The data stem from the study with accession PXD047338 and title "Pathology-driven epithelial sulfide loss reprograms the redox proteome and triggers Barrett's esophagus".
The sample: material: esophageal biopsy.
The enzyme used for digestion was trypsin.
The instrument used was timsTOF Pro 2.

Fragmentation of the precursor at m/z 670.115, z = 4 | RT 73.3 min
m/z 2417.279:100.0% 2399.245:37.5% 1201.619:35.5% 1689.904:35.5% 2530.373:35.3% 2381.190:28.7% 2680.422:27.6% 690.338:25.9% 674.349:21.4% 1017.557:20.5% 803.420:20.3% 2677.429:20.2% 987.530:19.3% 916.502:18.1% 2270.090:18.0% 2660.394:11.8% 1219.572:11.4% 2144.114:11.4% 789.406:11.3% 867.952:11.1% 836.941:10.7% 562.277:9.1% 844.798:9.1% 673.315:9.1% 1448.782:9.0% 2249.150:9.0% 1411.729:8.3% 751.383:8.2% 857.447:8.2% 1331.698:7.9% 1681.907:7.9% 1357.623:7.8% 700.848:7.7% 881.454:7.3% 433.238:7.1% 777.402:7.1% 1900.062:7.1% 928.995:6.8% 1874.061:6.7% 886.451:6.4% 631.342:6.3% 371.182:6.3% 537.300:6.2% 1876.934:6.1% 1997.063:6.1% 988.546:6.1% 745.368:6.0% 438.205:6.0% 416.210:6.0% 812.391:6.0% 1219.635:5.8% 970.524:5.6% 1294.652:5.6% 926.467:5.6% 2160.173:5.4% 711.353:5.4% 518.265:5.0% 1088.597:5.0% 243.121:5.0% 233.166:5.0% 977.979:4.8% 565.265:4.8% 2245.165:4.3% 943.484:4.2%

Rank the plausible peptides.
FLEQQNKVLETKW(ox)TLLQEQGTK
Probability: 0.90

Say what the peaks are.
233.166 -> a2; 416.210 -> y4-NH3; 433.238 -> y4; 518.265 -> b4; 562.277 -> y5; 673.315 -> y6-NH3; 690.338 -> y6; 789.406 -> y13++; 803.420 -> y7; 836.941 -> y14-H2O++; 881.454 -> b14++; 916.502 -> y8; 928.995 -> b15-H2O++; 987.530 -> b8; 1017.557 -> y9; 1201.619 -> y10-H2O; 1219.635 -> y10; 1448.782 -> y12; 1900.062 -> y16-H2O; 2160.173 -> y18; 2245.165 -> b18; 2399.245 -> y20-H2O; 2417.279 -> y20; 2530.373 -> y21